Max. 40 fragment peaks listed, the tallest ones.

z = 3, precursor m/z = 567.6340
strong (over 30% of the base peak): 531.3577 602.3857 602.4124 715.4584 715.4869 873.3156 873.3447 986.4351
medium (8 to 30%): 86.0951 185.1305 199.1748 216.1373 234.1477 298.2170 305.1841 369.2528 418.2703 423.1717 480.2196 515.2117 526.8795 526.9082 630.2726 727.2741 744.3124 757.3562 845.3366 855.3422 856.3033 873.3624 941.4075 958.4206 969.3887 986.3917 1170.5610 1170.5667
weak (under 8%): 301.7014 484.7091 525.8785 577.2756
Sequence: NDGRDADELLAILASK
Chance of being right: 0.90
Close rivals: none
Chemical formula: C71H121N21O27; Mass error: +3.6 ppm; Intensity explained: 65%; Bonds covered: 8 of 15; Neutral mass: 1699.880 Da; Residues the ladder does not order: N1-D7, S15-K16
Explained peaks: y2 = 234.15, y3 = 305.18, y4 = 418.27, y5 = 531.36, y6 = 602.39, y6++ = 301.70, y7 = 715.49, b7 = 744.31, b8 = 873.34, b9 = 986.44, b11 = 1170.56, y2-H2O = 216.14, b7-NH3 = 727.27, b8-H2O = 855.34, b8-NH3 = 856.30, b9-NH3 = 969.39, b9-H2O++ = 484.71, b11-NH3++ = 577.28, int. LA = 185.13, int. LLA = 298.22, int. AILA = 369.25, imm(L/I) = 86.10

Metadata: Sample source (organism): Escherichia coli. Sample conditions: extract: phosphopeptide enrichment. The protein sample was treated with trypsin for digestion. These spectra were measured on TripleTOF 5600.